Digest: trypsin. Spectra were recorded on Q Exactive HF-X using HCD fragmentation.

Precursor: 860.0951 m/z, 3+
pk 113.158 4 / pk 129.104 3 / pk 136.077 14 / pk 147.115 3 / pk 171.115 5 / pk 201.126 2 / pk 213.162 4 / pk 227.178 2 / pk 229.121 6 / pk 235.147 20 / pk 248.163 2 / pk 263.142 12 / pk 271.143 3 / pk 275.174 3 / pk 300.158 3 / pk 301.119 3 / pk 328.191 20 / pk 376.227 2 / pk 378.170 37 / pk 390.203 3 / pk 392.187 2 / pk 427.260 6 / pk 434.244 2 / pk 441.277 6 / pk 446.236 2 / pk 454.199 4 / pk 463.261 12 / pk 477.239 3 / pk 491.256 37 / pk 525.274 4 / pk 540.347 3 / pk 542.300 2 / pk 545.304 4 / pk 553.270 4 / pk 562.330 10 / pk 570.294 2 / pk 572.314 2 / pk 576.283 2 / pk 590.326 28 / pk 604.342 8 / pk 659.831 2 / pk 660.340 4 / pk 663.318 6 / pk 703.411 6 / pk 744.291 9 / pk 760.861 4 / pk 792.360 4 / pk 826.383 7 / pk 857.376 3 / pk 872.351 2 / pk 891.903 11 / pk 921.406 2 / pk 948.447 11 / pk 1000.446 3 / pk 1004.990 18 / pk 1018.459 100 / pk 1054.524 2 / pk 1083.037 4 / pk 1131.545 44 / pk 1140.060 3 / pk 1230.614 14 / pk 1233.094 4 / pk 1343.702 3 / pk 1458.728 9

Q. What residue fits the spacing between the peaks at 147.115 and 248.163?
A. Spacing 101.048 -> threonine (T), residue mass 101.048.

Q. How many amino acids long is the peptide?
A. It contains 23 residues.

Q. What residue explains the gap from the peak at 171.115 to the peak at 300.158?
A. The distance between the peaks is 129.043, which fits the residue mass of glutamate (E), 129.043.

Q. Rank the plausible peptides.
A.
- IGENGVLLMMSDSTNAERPEWTK | very strong

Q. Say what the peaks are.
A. [(147.115, "y1 +K"), (248.163, "y2 +T"), (434.244, "y3 +W"), (660.340, "y5 +PE"), (659.831, "y11++"), (760.861, "y13++ +SD"), (826.383, "y14++ +M"), (891.903, "y15++ +M"), (948.447, "y16++ +L"), (1004.990, "y17++ +L"), (1054.524, "y18++ +V"), (1083.037, "y19++ +G"), (1140.060, "y20++ +N"), (1233.094, "y22++ +GE"), (171.115, "b2 +IG"), (300.158, "b3 +E"), (570.294, "b6 +NGV"), (129.104, "y1-H2O"), (1131.545, "y20-NH3++"), (454.199, "b5-NH3"), (553.270, "b6-NH3"), (542.300, "a6"), (271.143, "int. NGV"), (301.119, "int. GEN")]

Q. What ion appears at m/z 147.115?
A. Peak m/z 147.115 -> y1: the last residue (K), charge 1+.